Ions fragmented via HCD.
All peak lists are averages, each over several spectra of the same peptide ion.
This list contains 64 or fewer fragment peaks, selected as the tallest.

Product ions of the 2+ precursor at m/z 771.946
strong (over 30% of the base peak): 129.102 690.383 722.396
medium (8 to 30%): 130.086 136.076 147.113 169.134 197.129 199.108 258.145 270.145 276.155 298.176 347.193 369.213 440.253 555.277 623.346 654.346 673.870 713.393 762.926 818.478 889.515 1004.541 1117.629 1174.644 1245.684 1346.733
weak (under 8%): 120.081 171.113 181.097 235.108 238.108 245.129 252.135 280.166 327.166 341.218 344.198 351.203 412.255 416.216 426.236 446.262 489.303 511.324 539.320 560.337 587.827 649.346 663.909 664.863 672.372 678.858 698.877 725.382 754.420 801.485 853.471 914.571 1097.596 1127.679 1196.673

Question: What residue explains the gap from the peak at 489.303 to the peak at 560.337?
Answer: Here the gap is 71.034, a match for alanine (A) with its residue mass of 71.037.

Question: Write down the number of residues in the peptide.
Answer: It has 14 residues.

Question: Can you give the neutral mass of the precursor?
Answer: Applying (m/z − 1.00728) × 2 yields 1541.877 Da.

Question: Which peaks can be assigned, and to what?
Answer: 129.102: y1-18, 130.086: y1-17, 147.113: y1, 327.166: b3-18, 341.218: int(VLQ), 416.216: b4, 489.303: y4, 560.337: y5, 663.909: y12^2+, 690.383: b13-17^2+, 725.382: b7-17, 801.485: y7, 914.571: y8, 1127.679: y10

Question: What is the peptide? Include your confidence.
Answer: SEKANVLQIALQTK
Certainty: confident, 99%

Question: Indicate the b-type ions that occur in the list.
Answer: b4.

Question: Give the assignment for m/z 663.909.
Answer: The signal at m/z 663.909 corresponds to y12^2+, namely the last 12 residues (KANVLQIALQTK), charge 2+.

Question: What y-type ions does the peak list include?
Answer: y1, y4, y5, y7, y8, y10 and y12.